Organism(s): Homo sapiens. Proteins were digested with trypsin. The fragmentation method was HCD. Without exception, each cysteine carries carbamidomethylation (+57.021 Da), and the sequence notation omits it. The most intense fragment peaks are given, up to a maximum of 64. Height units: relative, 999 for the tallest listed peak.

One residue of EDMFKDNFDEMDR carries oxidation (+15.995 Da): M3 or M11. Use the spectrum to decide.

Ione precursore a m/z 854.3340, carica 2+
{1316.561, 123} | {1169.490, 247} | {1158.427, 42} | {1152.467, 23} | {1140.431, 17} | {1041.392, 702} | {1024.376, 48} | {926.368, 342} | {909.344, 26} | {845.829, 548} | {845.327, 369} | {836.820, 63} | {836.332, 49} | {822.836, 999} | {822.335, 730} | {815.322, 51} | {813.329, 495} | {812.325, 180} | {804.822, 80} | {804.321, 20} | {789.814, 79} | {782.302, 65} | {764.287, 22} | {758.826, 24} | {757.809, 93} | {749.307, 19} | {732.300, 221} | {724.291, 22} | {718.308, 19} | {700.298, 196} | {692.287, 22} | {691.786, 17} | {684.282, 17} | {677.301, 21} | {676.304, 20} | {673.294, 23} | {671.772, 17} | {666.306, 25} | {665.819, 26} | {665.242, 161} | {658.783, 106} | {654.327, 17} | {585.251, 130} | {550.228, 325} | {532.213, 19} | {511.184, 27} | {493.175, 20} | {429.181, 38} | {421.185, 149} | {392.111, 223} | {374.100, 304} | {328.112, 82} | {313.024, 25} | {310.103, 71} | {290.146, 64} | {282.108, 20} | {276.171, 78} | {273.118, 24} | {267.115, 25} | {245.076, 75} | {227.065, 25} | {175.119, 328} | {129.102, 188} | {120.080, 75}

The fragment evidence, y4+ at 550.228, y7+ at 926.368 and y8+ at 1041.392, agrees with M3 but not with M11. The residue carrying it is M3: EDM[Oxidation]FKDNFDEMDR.

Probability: 99%
Annotation: 175.119 = y1+, 290.146 = y2+, 421.185 = y3+, 550.228 = y4+, 812.325 = y6+, 926.368 = y7+, 1041.392 = y8+, 1169.490 = y9+, 585.251 = y9++, 1316.561 = y10+, 658.783 = y10++, 732.300 = y11++, 789.814 = y12++, 245.076 = b2+, 392.111 = b3+, 782.302 = b6+, 273.118 = y2-NH3+, 532.213 = y4-H2O+, 909.344 = y7-NH3+, 1024.376 = y8-NH3+, 1152.467 = y9-NH3+, 700.298 = y11-CH4SO++, 757.809 = y12-CH4SO++, 227.065 = b2-H2O+, 328.112 = b3-CH4SO+, 374.100 = b3-H2O+, 718.308 = b6-CH4SO+, 764.287 = b6-H2O+, 1140.431 = b9-H2O+, 822.335 = precursor-CH4SO++, 845.327 = precursor-H2O++, 845.829 = precursor-NH3++, 276.171 = internal-FK, 120.080 = Imm-F, 822.836 = precursor-CH4SO++ M+1